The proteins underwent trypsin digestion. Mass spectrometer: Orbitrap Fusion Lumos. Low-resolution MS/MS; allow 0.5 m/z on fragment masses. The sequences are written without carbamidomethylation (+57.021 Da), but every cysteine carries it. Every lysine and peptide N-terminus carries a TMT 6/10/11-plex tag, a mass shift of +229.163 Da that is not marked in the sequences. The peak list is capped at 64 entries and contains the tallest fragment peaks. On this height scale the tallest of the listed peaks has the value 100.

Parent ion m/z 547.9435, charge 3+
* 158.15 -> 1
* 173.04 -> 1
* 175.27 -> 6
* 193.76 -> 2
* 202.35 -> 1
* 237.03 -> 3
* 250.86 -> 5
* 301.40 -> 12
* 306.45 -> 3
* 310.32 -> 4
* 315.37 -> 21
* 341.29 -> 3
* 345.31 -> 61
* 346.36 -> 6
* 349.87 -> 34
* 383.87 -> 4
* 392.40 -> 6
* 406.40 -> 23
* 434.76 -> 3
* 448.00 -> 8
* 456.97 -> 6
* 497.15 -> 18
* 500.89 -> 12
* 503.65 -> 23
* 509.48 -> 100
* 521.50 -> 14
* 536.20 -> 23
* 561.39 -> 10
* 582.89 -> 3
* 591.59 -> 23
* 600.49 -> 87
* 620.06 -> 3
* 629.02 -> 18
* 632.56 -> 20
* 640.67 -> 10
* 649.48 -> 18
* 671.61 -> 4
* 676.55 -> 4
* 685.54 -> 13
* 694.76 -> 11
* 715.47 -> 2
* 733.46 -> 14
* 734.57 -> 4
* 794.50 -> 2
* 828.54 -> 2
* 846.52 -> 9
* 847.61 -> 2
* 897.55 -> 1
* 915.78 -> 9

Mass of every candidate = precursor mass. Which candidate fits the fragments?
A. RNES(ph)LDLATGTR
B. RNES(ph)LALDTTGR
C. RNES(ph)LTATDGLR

C, RNES(ph)LTATDGLR.

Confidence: high, 99%
Marked peaks: 175.27 is y1 | 250.86 is b2²⁺ | 315.37 is b3²⁺ | 345.31 is y3 | 349.87 is b4-H3PO4²⁺ | 406.40 is b5-H3PO4²⁺ | 456.97 is b6-H3PO4²⁺ | 561.39 is y5 | 582.89 is b8-H2O²⁺ | 600.49 is b9-H3PO4²⁺ | 629.02 is y11²⁺ or b10-H3PO4²⁺ | 649.48 is b9²⁺ | 685.54 is b11-H3PO4²⁺ | 715.47 is y7-H2O | 733.46 is y7 | 846.52 is y8 | 847.61 is y8 M+1